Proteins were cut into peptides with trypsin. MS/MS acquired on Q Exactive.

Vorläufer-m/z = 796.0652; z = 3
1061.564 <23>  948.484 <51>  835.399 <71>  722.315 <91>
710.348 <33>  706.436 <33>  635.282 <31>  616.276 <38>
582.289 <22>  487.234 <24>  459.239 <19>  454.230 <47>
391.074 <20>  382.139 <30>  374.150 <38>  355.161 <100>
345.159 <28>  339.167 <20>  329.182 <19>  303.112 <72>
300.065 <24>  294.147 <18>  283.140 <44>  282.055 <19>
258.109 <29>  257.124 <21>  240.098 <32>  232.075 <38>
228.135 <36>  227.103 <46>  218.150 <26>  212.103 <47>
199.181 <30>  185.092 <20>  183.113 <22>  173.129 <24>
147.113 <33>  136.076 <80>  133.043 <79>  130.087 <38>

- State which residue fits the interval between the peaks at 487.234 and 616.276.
  Delta = 129.042; match: glutamate (E) (residue mass 129.043).

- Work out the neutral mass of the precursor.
  The m/z less the proton mass (1.00728), all multiplied by 3, is 2385.174 Da.

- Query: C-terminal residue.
  It is lysine (K).

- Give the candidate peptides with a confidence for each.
  - AAC[+57.0215]ALEPEQVQQLLLSC[+57.0215]QEAK	0.98

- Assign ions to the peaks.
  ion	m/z
y1-NH3	130.087
C(cam) immonium	133.043
y1	147.113
y2	218.150
b3	303.112
y3-H2O	329.182
int(C[+57.0215]AL)	345.159
int(PEQ)	355.161
b4	374.150
int(PEQV)	454.230
a5	459.239
b5	487.234
int(PEQVQ)	582.289
b6	616.276
y5	635.282
int(PEQVQQ)	710.348
y6	722.315
y7	835.399
y8	948.484
y9	1061.564